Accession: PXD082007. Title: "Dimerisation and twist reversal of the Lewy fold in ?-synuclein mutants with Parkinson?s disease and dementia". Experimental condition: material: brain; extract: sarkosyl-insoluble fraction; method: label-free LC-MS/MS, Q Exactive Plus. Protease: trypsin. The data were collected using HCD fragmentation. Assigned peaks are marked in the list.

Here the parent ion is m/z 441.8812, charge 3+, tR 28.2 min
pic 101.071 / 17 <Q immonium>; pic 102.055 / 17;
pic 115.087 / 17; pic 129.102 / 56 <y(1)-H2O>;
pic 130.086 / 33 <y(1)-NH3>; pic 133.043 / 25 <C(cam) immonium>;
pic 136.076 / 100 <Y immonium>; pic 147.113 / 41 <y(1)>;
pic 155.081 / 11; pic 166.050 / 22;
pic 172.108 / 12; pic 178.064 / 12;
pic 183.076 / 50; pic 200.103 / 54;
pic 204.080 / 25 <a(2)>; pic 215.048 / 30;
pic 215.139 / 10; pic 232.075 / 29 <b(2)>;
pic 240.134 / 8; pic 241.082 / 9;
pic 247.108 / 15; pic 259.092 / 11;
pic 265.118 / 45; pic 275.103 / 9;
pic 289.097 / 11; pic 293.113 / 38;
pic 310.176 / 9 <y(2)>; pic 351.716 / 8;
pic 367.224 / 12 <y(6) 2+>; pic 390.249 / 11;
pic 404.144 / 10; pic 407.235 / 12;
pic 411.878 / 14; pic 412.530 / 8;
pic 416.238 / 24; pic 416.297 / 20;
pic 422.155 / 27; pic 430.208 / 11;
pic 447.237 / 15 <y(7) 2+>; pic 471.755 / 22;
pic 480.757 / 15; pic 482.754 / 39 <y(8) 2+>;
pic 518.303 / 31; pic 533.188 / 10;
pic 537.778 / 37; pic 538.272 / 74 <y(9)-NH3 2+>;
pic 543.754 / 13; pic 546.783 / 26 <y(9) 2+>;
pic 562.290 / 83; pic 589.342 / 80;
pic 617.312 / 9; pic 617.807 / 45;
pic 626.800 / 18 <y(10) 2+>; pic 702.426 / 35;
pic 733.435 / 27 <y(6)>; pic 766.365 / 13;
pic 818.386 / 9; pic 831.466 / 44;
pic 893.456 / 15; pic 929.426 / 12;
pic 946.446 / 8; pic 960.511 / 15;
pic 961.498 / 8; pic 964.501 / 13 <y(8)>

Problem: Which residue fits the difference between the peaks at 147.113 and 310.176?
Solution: Spacing 163.063 -> tyrosine (Y), residue mass 163.063.

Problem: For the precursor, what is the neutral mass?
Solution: 1322.622 Da [(m/z − 1.00728) × 3].

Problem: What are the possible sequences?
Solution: AC(cam)QAC(cam)PRGLYK (very high)
Another precursor seems to contribute: AQYEEIAQRSK, 3+, precursor 441.56. Ions: b(2) 200.103, y(4) 518.303, y(5) 589.342, y(6) 702.426, y(7) 831.466, y(8) 960.511